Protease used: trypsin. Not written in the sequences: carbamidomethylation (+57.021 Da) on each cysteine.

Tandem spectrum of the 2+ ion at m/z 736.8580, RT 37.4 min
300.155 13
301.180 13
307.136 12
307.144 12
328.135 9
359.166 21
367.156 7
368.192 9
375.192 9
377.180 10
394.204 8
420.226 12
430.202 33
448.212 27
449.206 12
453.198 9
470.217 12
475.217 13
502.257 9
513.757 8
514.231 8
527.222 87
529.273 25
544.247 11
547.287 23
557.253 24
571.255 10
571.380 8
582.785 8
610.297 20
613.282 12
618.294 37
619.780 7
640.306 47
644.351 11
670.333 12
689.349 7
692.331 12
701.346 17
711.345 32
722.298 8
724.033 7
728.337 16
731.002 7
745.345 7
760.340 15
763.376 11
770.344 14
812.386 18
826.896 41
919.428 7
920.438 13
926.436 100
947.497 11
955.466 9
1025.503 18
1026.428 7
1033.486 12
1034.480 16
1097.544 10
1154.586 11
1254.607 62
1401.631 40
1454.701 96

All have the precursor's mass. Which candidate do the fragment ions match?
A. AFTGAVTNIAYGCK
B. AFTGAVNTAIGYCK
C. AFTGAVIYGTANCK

Answer: B (AFTGAVNTAIGYCK).

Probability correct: 99%
What each peak is: y8 = 926.436 | y4 = 527.222 | y12 = 1254.607 | y5 = 640.306 | b5-H2O = 430.202 | y6 = 711.345 | b5 = 448.212 | b6-H2O = 529.273 | b6 = 547.287 | b4-H2O = 359.166 | y7 = 812.386 | y9 = 1025.503 | y13++ = 701.346 | parent-NH3++ = 728.337 | y2 = 307.144 | y13-H2O++ = 692.331 | b4 = 377.180 | b8-NH3 = 745.345
Probable second peptide in the scan: AADLDAIHDTVHEMAKDEAR, charge 3, m/z 736.68; its peaks: b6 = 557.253 | b7 = 670.333 | y6 = 689.349 | y12 = 1401.631